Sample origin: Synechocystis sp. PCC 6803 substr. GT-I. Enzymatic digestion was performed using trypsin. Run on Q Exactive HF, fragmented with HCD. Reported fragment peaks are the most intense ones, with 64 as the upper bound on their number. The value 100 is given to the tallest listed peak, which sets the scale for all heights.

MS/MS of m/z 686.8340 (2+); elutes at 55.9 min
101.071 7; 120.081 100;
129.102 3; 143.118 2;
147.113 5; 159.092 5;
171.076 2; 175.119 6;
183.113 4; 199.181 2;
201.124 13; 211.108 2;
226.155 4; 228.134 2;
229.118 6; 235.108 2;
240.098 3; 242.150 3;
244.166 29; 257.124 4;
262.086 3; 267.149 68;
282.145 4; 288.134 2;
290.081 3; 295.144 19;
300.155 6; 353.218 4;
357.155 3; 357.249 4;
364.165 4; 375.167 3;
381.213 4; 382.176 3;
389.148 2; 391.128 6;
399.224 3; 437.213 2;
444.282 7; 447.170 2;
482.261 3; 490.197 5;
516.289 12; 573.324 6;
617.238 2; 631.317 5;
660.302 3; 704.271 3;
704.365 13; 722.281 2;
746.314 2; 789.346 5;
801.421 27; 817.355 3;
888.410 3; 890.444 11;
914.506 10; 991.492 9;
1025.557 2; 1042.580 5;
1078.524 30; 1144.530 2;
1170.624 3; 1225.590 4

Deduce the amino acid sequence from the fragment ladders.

Neutral mass 1371.653 Da (precursor m/z 686.8340, 2+).

Series: y; read from: C-terminus; start: water plus a proton (19.018):
y1 147.113: +128.095 = K
y2 244.166: +97.053 = P
y3 357.249: +113.083 = L/I
y4 444.282: +87.033 = S
y5 573.324: +129.042 = E
y6 704.365: +131.041 = M
y7 890.444: +186.079 = W
y8 991.492: +101.048 = T
y9 1078.524: +87.032 = S
y10 1225.590: +147.066 = F
From the last y ion up to MH+: 147.07 = F

For the b series, read from the N-terminus and start from a proton (1.007):
b2 295.144: +294.137 = possibly F + F
b3 382.176: +87.032 = S

FFSTWMESLPK, calculated mass 1371.653 Da, is the peptide that was matched. The masses do not tell L from I, so that choice is not read from the ladders.

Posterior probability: 99%
Marked peaks: 147.113 (y1) | 244.166 (y2) | 357.249 (y3) | 444.282 (y4) | 573.324 (y5) | 704.365 (y6) | 890.444 (y7) | 991.492 (y8) | 1078.524 (y9) | 1225.590 (y10) | 295.144 (b2) | 382.176 (b3) | 129.102 (y1-H2O) | 226.155 (y2-H2O) | 437.213 (y7-NH3++) | 364.165 (b3-H2O) | 267.149 (a2) | 183.113 (int SL-H2O) | 201.124 (int SL) | 235.108 (int FS) | 288.134 (int TW) | 357.155 (int STW-H2O) | 375.167 (int STW) | 447.170 (int WME) | 120.081 (imm(F)) | 159.092 (imm(W))